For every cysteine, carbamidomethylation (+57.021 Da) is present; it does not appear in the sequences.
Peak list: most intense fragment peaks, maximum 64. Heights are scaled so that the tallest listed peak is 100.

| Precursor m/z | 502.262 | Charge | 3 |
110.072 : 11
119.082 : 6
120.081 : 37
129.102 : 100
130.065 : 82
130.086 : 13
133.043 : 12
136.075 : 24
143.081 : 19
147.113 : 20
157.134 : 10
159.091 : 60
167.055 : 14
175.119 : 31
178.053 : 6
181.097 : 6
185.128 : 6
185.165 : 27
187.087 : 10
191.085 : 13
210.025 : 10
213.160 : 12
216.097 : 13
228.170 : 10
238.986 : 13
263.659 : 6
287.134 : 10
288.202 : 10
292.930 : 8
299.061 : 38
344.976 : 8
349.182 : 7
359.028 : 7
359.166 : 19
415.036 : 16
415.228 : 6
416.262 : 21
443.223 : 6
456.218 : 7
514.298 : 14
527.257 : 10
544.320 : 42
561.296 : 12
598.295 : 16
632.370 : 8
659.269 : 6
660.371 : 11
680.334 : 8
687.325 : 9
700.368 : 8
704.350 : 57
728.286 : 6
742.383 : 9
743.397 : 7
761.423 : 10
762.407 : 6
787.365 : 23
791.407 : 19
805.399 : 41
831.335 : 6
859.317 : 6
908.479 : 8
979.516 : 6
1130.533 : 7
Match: VKSGAAWTCQQLR
Posterior probability: 99%
PTMs: only the fixed ones
Explained intensity: 30%
Cleavages seen: 8 of 12
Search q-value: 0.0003
Taxon: Homo sapiens
Precursor neutral mass: 1503.764 Da
Residues whose order the peaks leave open: V1-K2, S3-A6
Peaks accounted for:
110.072 : 11 <unassigned>
119.082 : 6 <unassigned>
120.081 : 37 <unassigned>
129.102 : 100 <unassigned>
130.065 : 82 <unassigned>
130.086 : 13 <unassigned>
133.043 : 12 <immonium C(cam)>
136.075 : 24 <unassigned>
143.081 : 19 <unassigned>
147.113 : 20 <unassigned>
157.134 : 10 <unassigned>
159.091 : 60 <immonium W>
167.055 : 14 <unassigned>
175.119 : 31 <y1>
178.053 : 6 <unassigned>
181.097 : 6 <unassigned>
185.128 : 6 <unassigned>
185.165 : 27 <unassigned>
187.087 : 10 <unassigned>
191.085 : 13 <unassigned>
210.025 : 10 <unassigned>
213.160 : 12 <unassigned>
216.097 : 13 <int. SGA>
228.170 : 10 <b2>
238.986 : 13 <unassigned>
263.659 : 6 <unassigned>
287.134 : 10 <int. SGAA>
288.202 : 10 <y2>
292.930 : 8 <unassigned>
299.061 : 38 <unassigned>
344.976 : 8 <unassigned>
349.182 : 7 <unassigned>
359.028 : 7 <unassigned>
359.166 : 19 <unassigned>
415.036 : 16 <unassigned>
415.228 : 6 <unassigned>
416.262 : 21 <y3>
443.223 : 6 <unassigned>
456.218 : 7 <unassigned>
514.298 : 14 <b6>
527.257 : 10 <unassigned>
544.320 : 42 <y4>
561.296 : 12 <unassigned>
598.295 : 16 <unassigned>
632.370 : 8 <unassigned>
659.269 : 6 <unassigned>
660.371 : 11 <unassigned>
680.334 : 8 <unassigned>
687.325 : 9 <y5-NH3>
700.368 : 8 <unassigned>
704.350 : 57 <y5>
728.286 : 6 <unassigned>
742.383 : 9 <unassigned>
743.397 : 7 <unassigned>
761.423 : 10 <unassigned>
762.407 : 6 <unassigned>
787.365 : 23 <unassigned>
791.407 : 19 <unassigned>
805.399 : 41 <y6>
831.335 : 6 <unassigned>
859.317 : 6 <unassigned>
908.479 : 8 <unassigned>
979.516 : 6 <unassigned>
1130.533 : 7 <unassigned>

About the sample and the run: The study covers Homo sapiens and Mus musculus. Enzymatic digestion was performed using trypsin. What were the spectra measured on? Q Exactive.